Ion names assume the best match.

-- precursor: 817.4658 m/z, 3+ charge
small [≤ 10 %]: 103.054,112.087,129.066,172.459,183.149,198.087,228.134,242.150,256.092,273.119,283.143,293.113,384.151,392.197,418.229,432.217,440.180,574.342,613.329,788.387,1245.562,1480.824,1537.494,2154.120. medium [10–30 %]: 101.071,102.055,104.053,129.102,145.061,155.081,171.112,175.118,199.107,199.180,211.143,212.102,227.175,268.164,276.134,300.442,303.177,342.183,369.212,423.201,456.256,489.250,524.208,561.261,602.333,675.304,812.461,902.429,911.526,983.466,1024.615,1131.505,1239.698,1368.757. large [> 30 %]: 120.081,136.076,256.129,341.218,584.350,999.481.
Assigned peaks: 101.071 (immonium Q) | 104.053 (immonium M) | 112.087 (immonium R-17) | 120.081 (immonium F) | 171.112 (a2) | 175.118 (y1) | 199.107 (b2) | 228.134 (a3) | 256.129 (b3) | 268.164 (internal-PGI) | 341.218 (a4) | 342.183 (internal-PLM) | 369.212 (b4) | 392.197 (internal-LMF) | 456.256 (y4) | 489.250 (internal-PLMF) | 584.350 (y5) | 602.333 (internal-PLMFI) | 812.461 (y7) | 911.526 (y8) | 1024.615 (y9) | 1239.698 (y11)
Potential peptides:
1) TPGIPLMFIIQNTIVLDKPSPR | 0.99
Mods: none; Precursor mass error: -0.5 ppm; Backbone bonds with an ion: 10 of 21; Protein match: rRNA-processing protein UTP23 homolog (Utp23, Q9CX11); Residues: 132-153; Taxon: Mus musculus; Neutral mass: 2449.376 Da

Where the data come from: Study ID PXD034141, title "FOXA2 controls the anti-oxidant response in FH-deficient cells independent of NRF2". Taxon: Mus musculus. The enzyme used for digestion was trypsin. Precursors were fragmented using HCD; instrument: Q Exactive HF.